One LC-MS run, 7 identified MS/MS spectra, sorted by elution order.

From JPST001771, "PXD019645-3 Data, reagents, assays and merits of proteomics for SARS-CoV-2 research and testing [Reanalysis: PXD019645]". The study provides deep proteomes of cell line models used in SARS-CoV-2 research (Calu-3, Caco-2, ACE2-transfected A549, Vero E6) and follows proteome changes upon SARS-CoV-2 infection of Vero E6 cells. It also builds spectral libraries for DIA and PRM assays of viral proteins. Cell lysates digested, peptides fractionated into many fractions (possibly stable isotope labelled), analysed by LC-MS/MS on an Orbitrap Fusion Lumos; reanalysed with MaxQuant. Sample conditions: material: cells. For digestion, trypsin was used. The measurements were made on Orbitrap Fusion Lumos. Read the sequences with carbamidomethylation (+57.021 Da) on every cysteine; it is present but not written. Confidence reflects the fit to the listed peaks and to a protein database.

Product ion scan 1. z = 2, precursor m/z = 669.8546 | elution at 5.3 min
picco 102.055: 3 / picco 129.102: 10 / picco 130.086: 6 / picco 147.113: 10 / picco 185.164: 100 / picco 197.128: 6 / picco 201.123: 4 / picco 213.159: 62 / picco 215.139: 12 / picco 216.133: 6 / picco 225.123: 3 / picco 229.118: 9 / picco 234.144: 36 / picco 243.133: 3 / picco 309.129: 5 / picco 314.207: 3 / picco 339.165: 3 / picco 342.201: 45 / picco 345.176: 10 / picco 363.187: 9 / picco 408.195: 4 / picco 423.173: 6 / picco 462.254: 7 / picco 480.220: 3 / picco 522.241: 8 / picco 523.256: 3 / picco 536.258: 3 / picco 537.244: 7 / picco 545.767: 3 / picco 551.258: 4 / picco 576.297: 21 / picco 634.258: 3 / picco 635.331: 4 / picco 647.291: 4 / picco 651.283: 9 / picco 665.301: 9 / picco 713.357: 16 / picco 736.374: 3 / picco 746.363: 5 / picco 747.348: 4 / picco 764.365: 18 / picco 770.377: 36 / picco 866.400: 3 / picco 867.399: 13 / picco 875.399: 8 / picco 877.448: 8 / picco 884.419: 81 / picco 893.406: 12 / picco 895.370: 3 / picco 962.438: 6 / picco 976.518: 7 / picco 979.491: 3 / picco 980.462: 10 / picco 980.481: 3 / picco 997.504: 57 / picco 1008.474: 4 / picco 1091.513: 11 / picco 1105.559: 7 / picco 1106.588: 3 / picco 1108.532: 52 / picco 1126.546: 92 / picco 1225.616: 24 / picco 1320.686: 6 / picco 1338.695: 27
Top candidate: LVEINGHNVESK (confidence 99%)
Elemental formula: C57H95N17O20
Ions assigned:
102.055: immonium E
129.102: y_1-H2O
130.086: y_1-NH3
147.113: y_1
185.164: a_2
201.123: int VE-CO
213.159: b_2
215.139: int EI-CO
216.133: y_2-H2O
225.123: int EI-H2O
229.118: int VE
234.144: y_2
243.133: int EI
309.129: int NGH
314.207: a_3
342.201: b_3
345.176: y_3-H2O
363.187: y_3
408.195: int GHNV
423.173: int NGHN
462.254: y_4
480.220: int HNVE
576.297: y_5
713.357: y_6
770.377: y_7
867.399: y_8-NH3
877.448: b_8
884.419: y_8
976.518: b_9
979.491: y_9-H2O
980.481: y_9-NH3
997.504: y_9
1105.559: b_10
1108.532: y_10-H2O
1126.546: y_10
1225.616: y_11
1338.695: prec

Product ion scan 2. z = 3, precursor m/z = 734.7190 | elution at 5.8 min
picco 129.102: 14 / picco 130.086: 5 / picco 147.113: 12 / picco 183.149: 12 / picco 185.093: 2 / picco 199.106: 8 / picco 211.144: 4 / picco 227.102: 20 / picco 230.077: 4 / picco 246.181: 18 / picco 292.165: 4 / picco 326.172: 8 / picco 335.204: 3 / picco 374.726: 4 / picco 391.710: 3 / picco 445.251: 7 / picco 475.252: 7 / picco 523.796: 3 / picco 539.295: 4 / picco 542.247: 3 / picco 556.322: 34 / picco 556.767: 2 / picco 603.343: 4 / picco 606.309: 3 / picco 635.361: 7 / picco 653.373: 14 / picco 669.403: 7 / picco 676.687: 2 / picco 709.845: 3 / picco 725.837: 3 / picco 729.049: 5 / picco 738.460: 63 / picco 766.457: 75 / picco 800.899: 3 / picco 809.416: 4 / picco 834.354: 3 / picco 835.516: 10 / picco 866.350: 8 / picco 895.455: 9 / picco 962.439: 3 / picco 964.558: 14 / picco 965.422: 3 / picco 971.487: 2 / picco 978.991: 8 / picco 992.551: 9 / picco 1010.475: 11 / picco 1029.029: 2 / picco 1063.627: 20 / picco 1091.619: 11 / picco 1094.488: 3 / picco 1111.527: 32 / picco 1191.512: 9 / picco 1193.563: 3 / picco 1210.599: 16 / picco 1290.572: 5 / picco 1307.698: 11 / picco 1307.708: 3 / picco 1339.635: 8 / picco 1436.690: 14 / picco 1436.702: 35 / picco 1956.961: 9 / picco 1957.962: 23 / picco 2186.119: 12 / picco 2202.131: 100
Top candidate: RSPSKPLPEVTDEYKNDVK (confidence 99%)
Elemental formula: C96H156N26O33
Ions assigned:
129.102: y_1-H2O
130.086: y_1-NH3
147.113: y_1
183.149: int PL-CO
185.093: int SP
199.106: int PE-CO
211.144: int PL
227.102: int PE
230.077: int ND
246.181: y_2
292.165: int YK
326.172: int PEV
374.726: b_7-H2O++
475.252: y_4
539.295: b_5-NH3
542.247: int PEVTD
556.322: b_5
603.343: y_5
635.361: b_6-H2O
653.373: b_6
709.845: y_12-H2O++
729.049: prec-NH3+++
738.460: a_7
766.457: b_7
895.455: y_7
964.558: a_9
971.487: y_17-NH3++
978.991: b_17++
992.551: b_9
1010.475: y_8
1063.627: a_10
1091.619: b_10
1094.488: y_9-NH3
1111.527: y_9
1193.563: y_10-NH3
1210.599: y_10
1307.698: b_12
1339.635: y_11
1436.690: y_12
1956.961: b_17
2202.131: prec

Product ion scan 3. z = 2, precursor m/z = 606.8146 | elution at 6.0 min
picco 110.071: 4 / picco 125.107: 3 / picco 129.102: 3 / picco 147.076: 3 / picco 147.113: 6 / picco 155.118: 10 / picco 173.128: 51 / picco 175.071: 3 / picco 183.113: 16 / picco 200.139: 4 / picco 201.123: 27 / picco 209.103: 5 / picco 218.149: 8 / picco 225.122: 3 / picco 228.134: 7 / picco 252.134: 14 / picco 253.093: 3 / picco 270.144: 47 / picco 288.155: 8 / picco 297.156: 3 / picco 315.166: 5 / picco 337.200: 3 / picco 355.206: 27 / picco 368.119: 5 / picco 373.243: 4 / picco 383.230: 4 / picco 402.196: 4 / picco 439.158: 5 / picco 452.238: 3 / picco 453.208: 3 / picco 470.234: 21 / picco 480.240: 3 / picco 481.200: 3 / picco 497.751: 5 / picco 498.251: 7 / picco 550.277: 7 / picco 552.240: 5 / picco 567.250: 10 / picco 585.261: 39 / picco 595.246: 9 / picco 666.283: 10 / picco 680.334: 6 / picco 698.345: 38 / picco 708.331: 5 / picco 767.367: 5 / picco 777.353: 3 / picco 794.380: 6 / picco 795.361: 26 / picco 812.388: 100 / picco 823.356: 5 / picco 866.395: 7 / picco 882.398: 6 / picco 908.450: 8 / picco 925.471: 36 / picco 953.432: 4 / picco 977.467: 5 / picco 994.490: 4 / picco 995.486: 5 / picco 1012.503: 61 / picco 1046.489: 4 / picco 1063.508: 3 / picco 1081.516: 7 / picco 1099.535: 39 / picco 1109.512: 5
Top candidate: LSSLNLDDHAK (confidence 99%)
Elemental formula: C51H85N15O19
Ions assigned:
110.071: immonium H
129.102: y_1-H2O
147.076: int SS-CO
147.113: y_1
173.128: a_2
175.071: int SS
183.113: b_2-H2O
200.139: y_2-H2O
201.123: b_2
209.103: int HA
218.149: y_2
228.134: int LN
253.093: int DH
270.144: b_3-H2O
288.155: b_3
297.156: int SLN-H2O
315.166: int SLN
337.200: y_3-H2O
355.206: y_3
368.119: int DDH
383.230: b_4-H2O
402.196: int SSLN
439.158: int DDHA
453.208: y_4-NH3
470.234: y_4
481.200: int LDDH
497.751: y_9-H2O++
550.277: y_10++
567.250: y_5-H2O
585.261: y_5
680.334: y_6-H2O
698.345: y_6
794.380: y_7-H2O
795.361: y_7-NH3
812.388: y_7
908.450: y_8-NH3
925.471: y_8
977.467: b_9-H2O
994.490: y_9-H2O
995.486: b_9
1012.503: y_9
1081.516: y_10-H2O
1099.535: y_10

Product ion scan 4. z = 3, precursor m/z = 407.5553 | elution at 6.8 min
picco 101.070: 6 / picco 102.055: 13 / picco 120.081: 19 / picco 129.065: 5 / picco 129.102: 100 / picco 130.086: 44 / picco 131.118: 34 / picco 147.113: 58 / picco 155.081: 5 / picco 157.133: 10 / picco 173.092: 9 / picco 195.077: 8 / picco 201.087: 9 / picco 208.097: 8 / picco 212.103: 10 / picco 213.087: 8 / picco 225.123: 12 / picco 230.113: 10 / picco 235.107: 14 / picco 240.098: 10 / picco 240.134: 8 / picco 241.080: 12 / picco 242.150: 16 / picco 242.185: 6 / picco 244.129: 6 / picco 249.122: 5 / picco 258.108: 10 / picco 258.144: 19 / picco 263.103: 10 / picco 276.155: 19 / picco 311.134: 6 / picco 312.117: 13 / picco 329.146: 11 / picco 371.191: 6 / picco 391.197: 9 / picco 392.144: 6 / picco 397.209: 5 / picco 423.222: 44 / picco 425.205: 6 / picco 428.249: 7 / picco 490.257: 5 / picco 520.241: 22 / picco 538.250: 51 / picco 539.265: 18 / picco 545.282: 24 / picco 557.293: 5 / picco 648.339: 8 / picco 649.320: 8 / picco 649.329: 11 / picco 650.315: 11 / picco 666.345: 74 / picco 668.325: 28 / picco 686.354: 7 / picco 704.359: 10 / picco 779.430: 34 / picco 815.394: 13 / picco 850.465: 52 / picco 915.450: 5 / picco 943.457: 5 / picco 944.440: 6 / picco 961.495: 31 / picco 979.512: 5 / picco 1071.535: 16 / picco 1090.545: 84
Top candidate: LQEALKDFEK (confidence 99%)
Elemental formula: C55H89N13O18
Ions assigned:
101.070: immonium Q
102.055: immonium E
120.081: immonium F
129.102: y_1-H2O
130.086: y_1-NH3
147.113: y_1
173.092: int EA-CO
201.087: int EA
225.123: b_2-NH3
230.113: int QE-CO
235.107: int DF-CO
240.098: int QE-H2O
242.150: b_2
242.185: int LK
244.129: int KD
258.108: int QE
258.144: y_2-H2O
263.103: int DF
276.155: y_2
311.134: int QEA-H2O
329.146: int QEA
371.191: b_3
391.197: int KDF
392.144: int DFE
423.222: y_3
425.205: b_4-NH3
428.249: int ALKD
490.257: y_8++
520.241: y_4-H2O
538.250: y_4
545.282: y_9-H2O++
648.339: y_5-H2O
649.320: y_5-NH3
666.345: y_5
779.430: y_6
850.465: y_7
961.495: y_8-H2O
979.512: y_8
1090.545: y_9-NH3

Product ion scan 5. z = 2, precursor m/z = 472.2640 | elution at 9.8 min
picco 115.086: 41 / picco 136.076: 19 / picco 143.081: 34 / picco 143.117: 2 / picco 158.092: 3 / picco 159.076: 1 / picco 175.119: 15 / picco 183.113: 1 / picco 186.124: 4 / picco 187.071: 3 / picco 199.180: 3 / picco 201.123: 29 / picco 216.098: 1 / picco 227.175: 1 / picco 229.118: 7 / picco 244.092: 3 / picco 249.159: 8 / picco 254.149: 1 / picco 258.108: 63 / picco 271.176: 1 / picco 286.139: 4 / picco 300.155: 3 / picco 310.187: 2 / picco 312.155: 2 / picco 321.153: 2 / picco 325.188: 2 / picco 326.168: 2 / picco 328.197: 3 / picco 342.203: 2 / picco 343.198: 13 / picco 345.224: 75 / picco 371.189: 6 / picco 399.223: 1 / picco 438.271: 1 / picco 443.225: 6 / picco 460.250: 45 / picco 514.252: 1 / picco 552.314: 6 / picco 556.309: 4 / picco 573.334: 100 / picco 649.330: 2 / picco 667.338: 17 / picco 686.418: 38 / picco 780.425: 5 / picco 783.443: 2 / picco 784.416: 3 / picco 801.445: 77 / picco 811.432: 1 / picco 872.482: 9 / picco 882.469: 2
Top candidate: AADIIDGLR (confidence 99%)
Elemental formula: C40H70N12O14
Ions assigned:
115.086: a_2
143.081: b_2
158.092: y_1-NH3
159.076: int AD-CO
175.119: y_1
187.071: int AD
199.180: int II-CO
201.123: int DI-CO
227.175: int II
229.118: int DI
258.108: b_3
271.176: y_2-NH3
286.139: int IDG
300.155: int ADI
328.197: y_3-NH3
342.203: int DII
343.198: a_4
345.224: y_3
371.189: b_4
399.223: int IIDG
443.225: y_4-NH3
460.250: y_4
556.309: y_5-NH3
573.334: y_5
686.418: y_6
784.416: y_7-NH3
801.445: y_7
872.482: y_8

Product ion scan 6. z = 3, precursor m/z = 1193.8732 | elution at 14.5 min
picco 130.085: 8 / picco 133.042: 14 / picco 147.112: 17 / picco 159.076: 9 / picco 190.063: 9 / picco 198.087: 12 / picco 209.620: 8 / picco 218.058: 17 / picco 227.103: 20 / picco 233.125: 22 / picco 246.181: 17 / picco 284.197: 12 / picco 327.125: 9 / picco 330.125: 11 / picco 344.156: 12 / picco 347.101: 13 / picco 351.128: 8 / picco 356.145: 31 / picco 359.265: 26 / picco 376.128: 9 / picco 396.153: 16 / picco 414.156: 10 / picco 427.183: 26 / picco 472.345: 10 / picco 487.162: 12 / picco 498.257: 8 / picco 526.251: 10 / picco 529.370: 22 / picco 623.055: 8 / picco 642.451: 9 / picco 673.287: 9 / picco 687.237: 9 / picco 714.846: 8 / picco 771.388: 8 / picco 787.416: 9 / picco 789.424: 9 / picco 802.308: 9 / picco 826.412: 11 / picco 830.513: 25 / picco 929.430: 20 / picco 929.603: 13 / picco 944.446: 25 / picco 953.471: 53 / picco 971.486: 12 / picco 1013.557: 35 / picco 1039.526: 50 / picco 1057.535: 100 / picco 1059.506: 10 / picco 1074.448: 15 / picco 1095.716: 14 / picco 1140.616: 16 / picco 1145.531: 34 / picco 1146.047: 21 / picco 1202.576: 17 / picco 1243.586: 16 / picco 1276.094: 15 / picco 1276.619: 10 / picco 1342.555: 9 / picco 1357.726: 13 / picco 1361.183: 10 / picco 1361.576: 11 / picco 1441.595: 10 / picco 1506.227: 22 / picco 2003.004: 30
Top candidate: GTGCEPEEAVM[+15.9949]IGDDCRDDVGGAQDVGMLGILVK (confidence 90%)
Elemental formula: C145H239N41O56S4
Ions assigned:
130.085: y_1-NH3
133.042: immonium C(cam)
147.112: y_1
159.076: b_2
198.087: b_3-H2O
246.181: y_2
284.197: int LGI
347.101: int GCE
356.145: int EPE
359.265: y_3
376.128: b_4
427.183: int PEEA
472.345: y_4
487.162: b_5-H2O
526.251: int PEEAV
529.370: y_5
642.451: y_6
673.287: int PEEAVM[+15.9949]
830.513: y_8
1059.506: y_20++
1145.531: y_22++
1357.726: y_14
2003.004: y_19

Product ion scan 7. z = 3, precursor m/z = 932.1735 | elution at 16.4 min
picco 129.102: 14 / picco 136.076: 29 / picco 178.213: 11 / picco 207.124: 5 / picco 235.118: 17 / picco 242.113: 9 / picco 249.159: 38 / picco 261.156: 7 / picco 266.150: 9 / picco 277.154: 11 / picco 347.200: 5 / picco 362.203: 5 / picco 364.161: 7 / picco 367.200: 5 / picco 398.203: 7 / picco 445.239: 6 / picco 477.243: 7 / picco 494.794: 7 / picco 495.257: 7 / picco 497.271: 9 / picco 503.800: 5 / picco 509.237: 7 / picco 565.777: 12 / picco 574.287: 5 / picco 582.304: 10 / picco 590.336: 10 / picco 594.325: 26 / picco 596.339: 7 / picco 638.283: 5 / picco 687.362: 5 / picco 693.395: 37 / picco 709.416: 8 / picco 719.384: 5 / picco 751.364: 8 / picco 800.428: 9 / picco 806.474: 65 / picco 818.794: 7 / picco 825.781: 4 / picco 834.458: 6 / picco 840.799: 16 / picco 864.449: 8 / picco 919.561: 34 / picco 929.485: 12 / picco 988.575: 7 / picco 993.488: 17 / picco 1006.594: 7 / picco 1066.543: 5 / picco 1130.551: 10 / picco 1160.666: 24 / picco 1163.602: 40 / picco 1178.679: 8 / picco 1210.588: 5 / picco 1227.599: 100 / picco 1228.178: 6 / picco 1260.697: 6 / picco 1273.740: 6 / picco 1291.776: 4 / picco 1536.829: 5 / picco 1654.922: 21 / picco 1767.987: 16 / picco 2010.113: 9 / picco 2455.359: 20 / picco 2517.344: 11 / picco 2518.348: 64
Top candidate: YLPPATQVVLISATLPHEILEM[+15.9949]TNK (confidence 90%)
Elemental formula: C127H208N30O38S
Ions assigned:
129.102: y_1-H2O
136.076: immonium Y
249.159: a_2
261.156: y_2
266.150: int PPA
277.154: b_2
362.203: y_3
364.161: int PHE
398.203: int PATQ
445.239: y_4-CH4SO
477.243: int LPHE
495.257: int PPATQ
497.271: int PATQV
509.237: y_4
565.777: y_9++
594.325: int PPATQV
596.339: int PATQVV
638.283: y_5
687.362: y_6-CH4SO
751.364: y_6
864.449: y_7
993.488: y_8
1066.543: y_9-CH4SO
1130.551: y_9
1163.602: y_10-CH4SO
1178.679: b_11-NH3
1227.599: y_10
2517.344: b_23-NH3
2518.348: y_23